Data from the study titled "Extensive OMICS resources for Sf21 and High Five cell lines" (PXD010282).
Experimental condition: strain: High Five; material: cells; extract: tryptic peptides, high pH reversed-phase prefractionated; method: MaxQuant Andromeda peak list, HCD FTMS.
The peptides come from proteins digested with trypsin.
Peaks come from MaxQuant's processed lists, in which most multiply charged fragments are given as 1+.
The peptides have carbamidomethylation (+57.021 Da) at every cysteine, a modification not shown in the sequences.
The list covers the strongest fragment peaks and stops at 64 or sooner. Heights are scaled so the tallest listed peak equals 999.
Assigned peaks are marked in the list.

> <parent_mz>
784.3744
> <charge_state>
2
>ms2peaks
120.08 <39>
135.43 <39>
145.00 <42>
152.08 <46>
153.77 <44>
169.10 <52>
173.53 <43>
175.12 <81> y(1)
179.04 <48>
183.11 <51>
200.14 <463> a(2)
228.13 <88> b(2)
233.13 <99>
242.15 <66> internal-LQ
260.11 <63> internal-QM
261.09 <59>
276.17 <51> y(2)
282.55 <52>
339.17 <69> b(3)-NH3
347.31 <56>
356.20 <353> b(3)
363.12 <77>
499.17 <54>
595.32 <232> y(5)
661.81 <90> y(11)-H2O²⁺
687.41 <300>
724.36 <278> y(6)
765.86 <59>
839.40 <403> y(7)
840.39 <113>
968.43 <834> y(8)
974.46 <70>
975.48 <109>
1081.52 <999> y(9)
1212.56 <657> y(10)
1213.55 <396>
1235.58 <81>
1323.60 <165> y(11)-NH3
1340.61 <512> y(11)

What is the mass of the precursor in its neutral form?
A neutral mass of 1566.734 Da follows from (m/z − 1.00728) × 2.

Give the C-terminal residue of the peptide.
R, that is, arginine.

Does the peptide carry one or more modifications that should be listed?
No, there is none to report.

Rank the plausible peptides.
NLQMLEDEGYVTR
Match probability: 0.99
Other contenders: none close

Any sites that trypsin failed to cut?
Zero.

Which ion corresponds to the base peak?
That's y(9) at m/z 1081.52, in other words the last 9 residues (LEDEGYVTR), charge 1+.